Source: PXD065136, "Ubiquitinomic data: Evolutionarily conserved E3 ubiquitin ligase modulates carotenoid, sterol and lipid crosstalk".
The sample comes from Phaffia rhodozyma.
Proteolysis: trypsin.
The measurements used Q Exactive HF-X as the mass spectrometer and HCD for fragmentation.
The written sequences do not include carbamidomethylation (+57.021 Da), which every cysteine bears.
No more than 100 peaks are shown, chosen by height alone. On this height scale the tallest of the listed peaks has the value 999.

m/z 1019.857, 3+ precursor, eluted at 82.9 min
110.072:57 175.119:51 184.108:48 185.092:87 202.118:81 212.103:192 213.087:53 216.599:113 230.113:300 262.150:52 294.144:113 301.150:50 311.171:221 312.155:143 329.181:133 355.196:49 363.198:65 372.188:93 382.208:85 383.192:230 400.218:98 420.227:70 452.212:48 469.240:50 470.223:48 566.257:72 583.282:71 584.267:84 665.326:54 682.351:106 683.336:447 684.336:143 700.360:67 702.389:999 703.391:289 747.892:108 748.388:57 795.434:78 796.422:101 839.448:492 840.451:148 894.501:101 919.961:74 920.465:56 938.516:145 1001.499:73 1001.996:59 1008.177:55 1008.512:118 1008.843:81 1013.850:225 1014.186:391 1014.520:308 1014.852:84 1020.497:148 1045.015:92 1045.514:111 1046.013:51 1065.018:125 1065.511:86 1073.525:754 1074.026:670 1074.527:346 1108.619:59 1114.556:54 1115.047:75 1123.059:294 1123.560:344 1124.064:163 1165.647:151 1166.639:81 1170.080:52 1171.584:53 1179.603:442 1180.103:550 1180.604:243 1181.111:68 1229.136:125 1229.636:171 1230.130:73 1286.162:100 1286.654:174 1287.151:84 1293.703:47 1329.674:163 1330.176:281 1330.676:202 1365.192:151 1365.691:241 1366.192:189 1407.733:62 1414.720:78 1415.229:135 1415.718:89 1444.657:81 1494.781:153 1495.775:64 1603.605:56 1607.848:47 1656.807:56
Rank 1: QTVASNVLVGSYCALSNQGGLVHPK(gg)TSR
Chance of being right: 99%
Elemental formula: C129H213N41O43S
Share of listed intensity explained: 90%
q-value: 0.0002
Source protein: Eukaryotic translation initiation factor 6 (TIF6, A0A0F7SWB0)
Protein positions: 140-167
Observed mass: 3056.549 Da
Stretches of unproven order: Q1-T2, C13-A14, G20-L21, P24-K25
Peaks accounted for:
702.389 → y5+
1073.525 → y19++
1074.026 → y19++ M+1
1180.103 → y21++ M+1
839.448 → y6+
683.336 → b7-NH3+
1179.603 → y21++
1014.186 → p-H2O+++ M+1
1074.527 → y19++ M+2
1123.560 → y20++ M+1
1014.520 → p-H2O+++ M+2
230.113 → b2+
1123.059 → y20++
703.391 → y5+ M+1
1330.176 → y24++ M+1
1180.604 → y21++ M+2
1365.691 → y25++ M+1
383.192 → b4-NH3+
1013.850 → p-H2O+++
311.171 → b3-H2O+
1330.676 → y24++ M+2
212.103 → b2-H2O+
1366.192 → y25++ M+2
1286.654 → y23++ M+1
1229.636 → y22++ M+1
1329.674 → y24++
1124.064 → y20++ M+2
1494.781 → y13+
1365.192 → y25++
1165.647 → y10+
840.451 → y6+ M+1
938.516 → y7+
684.336 → b7-NH3+ M+1
312.155 → b3-NH3+
1415.229 → y26++ M+1
329.181 → b3+
1065.018 → y19-NH3++
1229.136 → y22++
1045.514 → y18++ M+1
747.892 → y13++
682.351 → b7-H2O+
796.422 → b8-NH3+
894.501 → b9-H2O+
1286.162 → y23++
400.218 → b4+
372.188 → VASN internal
1045.015 → y18++
1065.511 → y19-NH3++ M+1
382.208 → b4-H2O+
1014.852 → p-H2O+++ M+3
1287.151 → y23++ M+2
584.267 → b6-NH3+
202.118 → a2+
1414.720 → y26++
795.434 → b8-H2O+
919.961 → y16++
1001.499 → y17++
1230.130 → y22++ M+2
583.282 → b6-H2O+
420.227 → y6++
1181.111 → y21++ M+3
700.360 → b7+
363.198 → y3+
1495.775 → y13+ M+1
1407.733 → y12+
1001.996 → y17++ M+1
1108.619 → y9+
110.072 → imm(H)
748.388 → y13++ M+1
920.465 → y16++ M+1
1114.556 → y20-NH3++
213.087 → b2-NH3+
262.150 → y2+
175.119 → y1+
1046.013 → y18++ M+2
301.150 → SNV internal
469.240 → b5-H2O+
470.223 → b5-NH3+
1607.848 → y14+
1293.703 → y11+